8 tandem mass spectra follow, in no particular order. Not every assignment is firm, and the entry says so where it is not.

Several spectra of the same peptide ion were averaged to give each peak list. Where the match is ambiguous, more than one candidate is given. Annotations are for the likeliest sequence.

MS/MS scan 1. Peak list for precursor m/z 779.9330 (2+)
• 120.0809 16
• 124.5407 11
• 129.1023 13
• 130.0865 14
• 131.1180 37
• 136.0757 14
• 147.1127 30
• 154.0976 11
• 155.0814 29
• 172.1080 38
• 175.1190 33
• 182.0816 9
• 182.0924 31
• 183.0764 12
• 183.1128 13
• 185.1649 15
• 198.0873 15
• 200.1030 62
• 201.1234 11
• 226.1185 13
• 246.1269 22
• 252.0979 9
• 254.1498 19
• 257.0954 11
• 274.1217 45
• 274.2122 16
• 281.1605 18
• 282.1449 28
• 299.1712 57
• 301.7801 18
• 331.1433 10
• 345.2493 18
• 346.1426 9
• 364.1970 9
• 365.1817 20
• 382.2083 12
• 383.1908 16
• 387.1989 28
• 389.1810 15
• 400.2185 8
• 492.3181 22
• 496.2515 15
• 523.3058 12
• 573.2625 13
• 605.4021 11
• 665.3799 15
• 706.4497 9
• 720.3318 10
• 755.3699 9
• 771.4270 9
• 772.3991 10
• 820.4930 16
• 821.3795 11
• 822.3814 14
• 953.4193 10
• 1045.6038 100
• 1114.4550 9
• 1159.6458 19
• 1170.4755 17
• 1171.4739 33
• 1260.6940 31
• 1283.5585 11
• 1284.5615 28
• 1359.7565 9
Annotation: 120.0809 = immonium F, 129.1023 = y1-H2O+, 130.0865 = y1-NH3+, 147.1127 = y1+, 172.1080 = a2+, 182.0924 = b2-H2O+, 183.0764 = b2-NH3+, 183.1128 = int(VT-H2O), 200.1030 = b2+, 201.1234 = int(VT), 226.1185 = int(PQ), 274.2122 = y2+, 281.1605 = b3-H2O+, 282.1449 = b3-NH3+, 299.1712 = b3+, 345.2493 = y3+, 382.2083 = b4-H2O+, 383.1908 = b4-NH3+, 400.2185 = b4+, 492.3181 = y4+, 496.2515 = b5-H2O+, 523.3058 = y9++, 605.4021 = y5+, 706.4497 = y6+, 820.4930 = y7+, 1045.6038 = y9+, 1159.6458 = y10+, 1260.6940 = y11+, 1359.7565 = y12+
Potential peptides:
- QAVTNPQNTLFAI[+14.0157]K (confidence 99%)
Modifications: methylation on I13
Theoretical neutral mass: 1557.8515 Da
Taxon: Escherichia coli
Order not shown by the fragments: Q1-A2, P6-Q7

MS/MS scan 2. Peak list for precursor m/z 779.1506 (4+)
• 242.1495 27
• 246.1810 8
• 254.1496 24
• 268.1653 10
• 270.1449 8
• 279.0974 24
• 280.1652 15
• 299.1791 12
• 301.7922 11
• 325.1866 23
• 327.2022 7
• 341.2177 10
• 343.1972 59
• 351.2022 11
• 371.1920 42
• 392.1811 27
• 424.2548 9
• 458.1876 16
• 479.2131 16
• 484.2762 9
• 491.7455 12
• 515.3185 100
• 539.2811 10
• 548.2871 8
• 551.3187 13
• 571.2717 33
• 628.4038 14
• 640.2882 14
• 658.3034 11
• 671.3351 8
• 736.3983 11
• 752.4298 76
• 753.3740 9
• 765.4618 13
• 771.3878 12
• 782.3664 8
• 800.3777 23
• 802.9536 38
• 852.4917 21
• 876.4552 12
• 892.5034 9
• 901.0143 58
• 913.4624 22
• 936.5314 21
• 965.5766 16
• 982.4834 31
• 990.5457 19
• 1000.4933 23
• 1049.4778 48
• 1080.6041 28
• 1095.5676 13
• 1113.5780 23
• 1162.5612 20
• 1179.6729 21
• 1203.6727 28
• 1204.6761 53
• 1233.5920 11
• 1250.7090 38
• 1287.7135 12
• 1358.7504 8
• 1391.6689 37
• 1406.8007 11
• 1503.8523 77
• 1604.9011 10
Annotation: 246.1810 = y2+, 254.1496 = int(PGV), 268.1653 = int(APV), 270.1449 = int(PTA), 325.1866 = int(PGVA), 327.2022 = int(GVAV), 424.2548 = int(PGVAV), 458.1876 = b5+, 515.3185 = y5+, 539.2811 = int(PGVAVD), 551.3187 = int(PVTPGV), 571.2717 = b6+, 628.4038 = y6+, 640.2882 = b7-H2O+, 658.3034 = b7+, 752.4298 = y15++, 753.3740 = b8-H2O+, 765.4618 = y7+, 771.3878 = b8+, 802.9536 = y16++, 852.4917 = y8+, 892.5034 = y18-NH3++, 901.0143 = y18++, 936.5314 = y19++, 965.5766 = y9+, 1080.6041 = y10+, 1179.6729 = y11+, 1250.7090 = y12+, 1406.8007 = y14+, 1503.8523 = y15+, 1604.9011 = y16+
Potential peptides:
- PSGSELSLY[+79.9663]DIAPVTPGVAVDLSHIPTAVK (confidence 98%)
Modifications: phosphorylation on Y9
Theoretical neutral mass: 3112.5733 Da
Taxon: Escherichia coli
Order not shown by the fragments: P1-E5, Y9-I11, P13-V14, G17-V18, P26-A28, V29-K30

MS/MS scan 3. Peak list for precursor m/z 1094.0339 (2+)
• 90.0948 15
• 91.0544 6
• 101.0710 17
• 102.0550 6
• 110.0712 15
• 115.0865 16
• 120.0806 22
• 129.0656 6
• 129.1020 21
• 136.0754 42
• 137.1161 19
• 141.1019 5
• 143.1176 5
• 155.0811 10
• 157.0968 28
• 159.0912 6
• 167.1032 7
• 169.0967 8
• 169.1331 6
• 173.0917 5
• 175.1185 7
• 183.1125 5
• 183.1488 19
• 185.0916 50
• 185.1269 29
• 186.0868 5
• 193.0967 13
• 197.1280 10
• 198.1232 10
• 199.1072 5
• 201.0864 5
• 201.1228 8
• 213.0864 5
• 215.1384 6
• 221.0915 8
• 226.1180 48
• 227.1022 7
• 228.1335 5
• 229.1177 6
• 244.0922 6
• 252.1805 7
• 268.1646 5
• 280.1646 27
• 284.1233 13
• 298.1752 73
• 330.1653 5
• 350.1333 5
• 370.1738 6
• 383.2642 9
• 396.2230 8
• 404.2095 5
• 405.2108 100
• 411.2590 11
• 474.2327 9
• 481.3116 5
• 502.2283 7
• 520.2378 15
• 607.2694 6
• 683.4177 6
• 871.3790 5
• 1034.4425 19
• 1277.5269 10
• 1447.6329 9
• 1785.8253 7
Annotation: 136.0754 = immonium Y, 157.0968 = a2+, 175.1185 = y1+, 185.0916 = b2+, 228.1335 = int(GLG), 244.0922 = int(GAD), 280.1646 = b3-H2O+, 298.1752 = b3+, 350.1333 = int(ADY), 383.2642 = a4+, 411.2590 = b4+
Potential peptides:
- SPLLPQ[+0.9840]LGLGADYTYSN[+0.9840]GYR (confidence 45%)
- SPLLPQLGLGADYTYSN[+0.9840]GYR[+0.9840] (confidence 15%)
- none of these (confidence 40%)
The site of the modification is ambiguous.

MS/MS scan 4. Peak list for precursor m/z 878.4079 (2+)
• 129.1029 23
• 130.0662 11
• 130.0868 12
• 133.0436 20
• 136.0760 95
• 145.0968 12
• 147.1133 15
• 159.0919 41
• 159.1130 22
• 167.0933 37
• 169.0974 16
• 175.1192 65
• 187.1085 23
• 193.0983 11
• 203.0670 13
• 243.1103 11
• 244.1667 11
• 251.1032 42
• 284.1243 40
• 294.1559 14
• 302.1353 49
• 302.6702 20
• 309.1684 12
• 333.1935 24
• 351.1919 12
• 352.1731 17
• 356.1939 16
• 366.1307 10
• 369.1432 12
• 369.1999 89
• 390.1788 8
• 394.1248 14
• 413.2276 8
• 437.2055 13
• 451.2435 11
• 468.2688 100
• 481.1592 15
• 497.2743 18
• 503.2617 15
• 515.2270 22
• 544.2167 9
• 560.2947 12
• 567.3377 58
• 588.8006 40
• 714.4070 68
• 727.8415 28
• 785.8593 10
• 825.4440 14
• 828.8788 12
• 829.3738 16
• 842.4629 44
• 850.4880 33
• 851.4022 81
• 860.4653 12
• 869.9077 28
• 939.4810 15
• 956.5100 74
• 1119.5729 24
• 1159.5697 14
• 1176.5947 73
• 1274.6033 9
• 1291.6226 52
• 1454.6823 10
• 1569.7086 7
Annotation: 136.0760 = immonium Y, 159.1130 = a2+, 169.0974 = b2-H2O+, 175.1192 = y1+, 187.1085 = b2+, 203.0670 = int(SD), 243.1103 = int(NQ), 284.1243 = b3-H2O+, 294.1559 = int(VH[+57.0215]), 302.1353 = b3+, 351.1919 = y2-H2O+, 352.1731 = y2-NH3+, 366.1307 = int(SDY), 369.1999 = y2+, 390.1788 = int(NQF), 394.1248 = int(DYD), 451.2435 = y3-NH3+, 468.2688 = y3+, 481.1592 = int(SDYD), 560.2947 = y8++, 567.3377 = y4+, 588.8006 = y9++, 714.4070 = y5+, 727.8415 = y11++, 825.4440 = y6-NH3+, 828.8788 = y13++, 829.3738 = y13++ isotope, 842.4629 = y6+, 939.4810 = y7-NH3+, 956.5100 = y7+, 1119.5729 = y8+, 1159.5697 = y9-NH3+, 1176.5947 = y9+, 1274.6033 = y10-NH3+, 1291.6226 = y10+, 1454.6823 = y11+, 1569.7086 = y12+
Potential peptides:
- VSDYDGYNQFVVH[+57.0215]R (confidence 99%)
Modifications: carbamidomethylation on H13
Theoretical neutral mass: 1754.8012 Da
Taxon: Escherichia coli
Order not shown by the fragments: none

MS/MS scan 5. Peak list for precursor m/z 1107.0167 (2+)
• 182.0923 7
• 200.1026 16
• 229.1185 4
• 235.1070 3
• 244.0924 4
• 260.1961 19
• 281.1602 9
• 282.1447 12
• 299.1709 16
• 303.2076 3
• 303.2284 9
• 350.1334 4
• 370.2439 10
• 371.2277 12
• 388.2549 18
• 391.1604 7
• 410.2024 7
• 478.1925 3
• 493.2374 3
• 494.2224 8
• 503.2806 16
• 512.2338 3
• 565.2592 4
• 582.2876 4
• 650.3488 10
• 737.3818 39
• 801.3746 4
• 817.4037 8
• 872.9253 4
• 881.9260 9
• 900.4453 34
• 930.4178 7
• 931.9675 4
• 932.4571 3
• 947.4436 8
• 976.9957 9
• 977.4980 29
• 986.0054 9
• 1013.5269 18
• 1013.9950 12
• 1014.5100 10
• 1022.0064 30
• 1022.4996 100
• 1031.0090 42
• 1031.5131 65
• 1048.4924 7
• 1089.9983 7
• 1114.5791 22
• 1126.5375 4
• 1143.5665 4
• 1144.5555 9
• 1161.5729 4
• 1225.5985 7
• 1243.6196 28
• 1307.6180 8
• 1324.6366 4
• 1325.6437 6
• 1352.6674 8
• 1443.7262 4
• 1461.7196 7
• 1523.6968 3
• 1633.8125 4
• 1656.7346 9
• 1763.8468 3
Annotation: 182.0923 = b2-H2O+, 200.1026 = b2+, 260.1961 = y2+, 281.1602 = b3-H2O+, 282.1447 = b3-NH3+, 299.1709 = b3+, 350.1334 = int(SFD), 370.2439 = y3-H2O+, 371.2277 = y3-NH3+, 388.2549 = y3+, 391.1604 = int(FDQ), 410.2024 = b4-H2O+, 478.1925 = int(SFDQ), 503.2806 = y4+, 582.2876 = b6-H3PO4+, 650.3488 = y5+, 737.3818 = y6+, 900.4453 = y7+, 1013.5269 = y8+, 1114.5791 = y9+, 1225.5985 = y10-H2O+, 1243.6196 = y10+
Potential peptides:
- QAVET[+79.9663]AK[+162.0528]ETLYSFDQLK (confidence 99%)
Modifications: phosphorylation on T5 and a hexose on K7
Theoretical neutral mass: 2212.0188 Da
Taxon: Escherichia coli
Order not shown by the fragments: Q1-A2, E4-K7, L16-K17

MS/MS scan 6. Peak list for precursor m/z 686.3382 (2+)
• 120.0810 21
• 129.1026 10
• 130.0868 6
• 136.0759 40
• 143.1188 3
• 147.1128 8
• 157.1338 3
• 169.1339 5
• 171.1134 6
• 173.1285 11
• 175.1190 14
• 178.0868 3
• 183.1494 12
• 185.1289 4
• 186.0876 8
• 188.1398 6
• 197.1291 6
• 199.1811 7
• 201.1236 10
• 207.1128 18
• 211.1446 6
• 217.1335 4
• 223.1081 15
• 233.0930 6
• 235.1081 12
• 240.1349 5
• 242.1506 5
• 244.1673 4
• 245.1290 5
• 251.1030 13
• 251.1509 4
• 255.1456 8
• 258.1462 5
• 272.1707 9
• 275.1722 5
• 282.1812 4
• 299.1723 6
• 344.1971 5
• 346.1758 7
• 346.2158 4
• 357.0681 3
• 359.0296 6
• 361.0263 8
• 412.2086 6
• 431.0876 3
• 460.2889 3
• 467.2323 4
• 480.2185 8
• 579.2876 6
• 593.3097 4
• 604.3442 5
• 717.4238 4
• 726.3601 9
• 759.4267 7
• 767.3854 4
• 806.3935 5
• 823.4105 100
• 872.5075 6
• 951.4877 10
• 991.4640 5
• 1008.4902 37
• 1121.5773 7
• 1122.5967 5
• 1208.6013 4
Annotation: 120.0810 = immonium F, 136.0759 = immonium Y, 143.1188 = int(IG-CO), 171.1134 = int(IG), 173.1285 = int(SI-CO), 175.1190 = y1+, 186.0876 = int(GQ), 201.1236 = int(SI), 217.1335 = int(PF-CO), 223.1081 = a2+, 233.0930 = b2-H2O+, 240.1349 = int(SIG-H2O), 245.1290 = int(PF), 251.1030 = b2+, 255.1456 = y2-NH3+, 258.1462 = int(SIG), 272.1707 = y2+, 299.1723 = int(IGQ), 344.1971 = int(PFV), 346.1758 = b3-H2O+, 412.2086 = y6++, 480.2185 = y3+, 579.2876 = y4+, 726.3601 = y5+, 806.3935 = y6-NH3+, 823.4105 = y6+, 991.4640 = y8-NH3+, 1008.4902 = y8+, 1121.5773 = y9+, 1122.5967 = y9+ isotope, 1208.6013 = y10+
Potential peptides:
- YSIGQPFVY[+44.9851]PR (confidence 99%)
Modifications: nitration on Y9
Theoretical neutral mass: 1370.6619 Da
Taxon: Escherichia coli
Order not shown by the fragments: G4-Q5

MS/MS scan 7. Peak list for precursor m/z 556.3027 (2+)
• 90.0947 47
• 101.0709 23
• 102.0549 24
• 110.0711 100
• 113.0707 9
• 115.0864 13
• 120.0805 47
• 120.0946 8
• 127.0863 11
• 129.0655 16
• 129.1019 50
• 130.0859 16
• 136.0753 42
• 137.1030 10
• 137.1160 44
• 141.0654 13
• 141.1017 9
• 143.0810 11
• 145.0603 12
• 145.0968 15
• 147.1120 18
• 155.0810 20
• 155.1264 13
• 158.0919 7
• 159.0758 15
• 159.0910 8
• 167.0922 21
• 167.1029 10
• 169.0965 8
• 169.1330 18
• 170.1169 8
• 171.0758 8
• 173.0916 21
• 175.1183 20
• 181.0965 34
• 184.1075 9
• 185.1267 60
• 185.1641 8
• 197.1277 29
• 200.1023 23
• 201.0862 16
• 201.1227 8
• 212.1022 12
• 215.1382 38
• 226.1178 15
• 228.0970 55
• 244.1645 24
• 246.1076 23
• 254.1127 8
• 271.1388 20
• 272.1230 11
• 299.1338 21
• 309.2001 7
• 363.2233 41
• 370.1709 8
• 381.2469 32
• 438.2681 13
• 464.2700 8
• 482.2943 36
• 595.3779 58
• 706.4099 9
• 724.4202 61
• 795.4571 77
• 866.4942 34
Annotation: 102.0549 = immonium E, 145.0603 = b2+, 185.1267 = y1+, 228.0970 = b3-H2O+, 246.1076 = b3+, 254.1127 = int(AAE-H2O), 272.1230 = int(AAE), 299.1338 = b4-H2O+, 370.1709 = b5-H2O+, 381.2469 = y3+, 482.2943 = y4+, 595.3779 = y5+, 706.4099 = y6-H2O+, 724.4202 = y6+, 795.4571 = y7+, 866.4942 = y8+
Potential peptides:
- SGTAAEITPVR[+10.0083] (confidence 99%)
Modifications: a heavy SILAC label on R11
Theoretical neutral mass: 1110.5909 Da
Taxon: Escherichia coli
Order not shown by the fragments: S1-G2, P9-V10

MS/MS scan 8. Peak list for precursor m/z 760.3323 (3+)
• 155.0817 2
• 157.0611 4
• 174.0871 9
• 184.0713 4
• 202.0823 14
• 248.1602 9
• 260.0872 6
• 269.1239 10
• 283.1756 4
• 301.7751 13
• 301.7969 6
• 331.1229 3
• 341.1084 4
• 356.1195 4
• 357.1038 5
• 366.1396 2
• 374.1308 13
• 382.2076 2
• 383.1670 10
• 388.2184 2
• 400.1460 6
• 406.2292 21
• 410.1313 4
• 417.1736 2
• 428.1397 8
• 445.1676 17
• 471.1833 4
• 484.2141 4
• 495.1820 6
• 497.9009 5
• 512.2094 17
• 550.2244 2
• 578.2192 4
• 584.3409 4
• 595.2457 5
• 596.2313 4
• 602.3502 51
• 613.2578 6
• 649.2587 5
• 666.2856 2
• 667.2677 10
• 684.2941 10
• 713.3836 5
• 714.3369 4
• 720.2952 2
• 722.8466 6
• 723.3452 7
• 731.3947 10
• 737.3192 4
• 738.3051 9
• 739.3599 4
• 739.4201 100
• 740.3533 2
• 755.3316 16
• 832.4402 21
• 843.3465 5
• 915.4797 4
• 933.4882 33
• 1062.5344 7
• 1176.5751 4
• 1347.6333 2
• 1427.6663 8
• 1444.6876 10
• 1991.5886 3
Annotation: 155.0817 = int(PG), 174.0871 = a2+, 184.0713 = b2-H2O+, 202.0823 = b2+, 248.1602 = y2+, 260.0872 = int(SGD), 269.1239 = int(PGN), 331.1229 = int(SGDA), 356.1195 = b4-H2O+, 357.1038 = b4-NH3+, 374.1308 = b4+, 383.1670 = int(PGNN), 388.2184 = y4-H2O+, 406.2292 = y4+, 417.1736 = a5+, 428.1397 = b5-NH3+, 445.1676 = b5+, 512.2094 = int(PGNNE), 584.3409 = y6-H2O+, 595.2457 = b7-H2O+, 596.2313 = b7-NH3+, 602.3502 = y6+, 613.2578 = b7+, 666.2856 = b8-H2O+, 667.2677 = b8-NH3+, 684.2941 = b8+, 713.3836 = y7-H2O+, 731.3947 = y7+, 737.3192 = b9-H2O+, 738.3051 = b9-NH3+, 755.3316 = b9+, 832.4402 = y8+, 915.4797 = y9-H3PO4+
Potential peptides:
- NSGDAPAAAPGNNET[+79.9663]TEPVGTTK (confidence 95%)
Modifications: phosphorylation on T15
Theoretical neutral mass: 2277.9751 Da
Taxon: Escherichia coli
Order not shown by the fragments: N1-S2, G3-D4, P6-A7, P10-T15, P18-V19, G20-T21, T22-K23

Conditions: Species: Escherichia coli. Method used for fragmentation: HCD.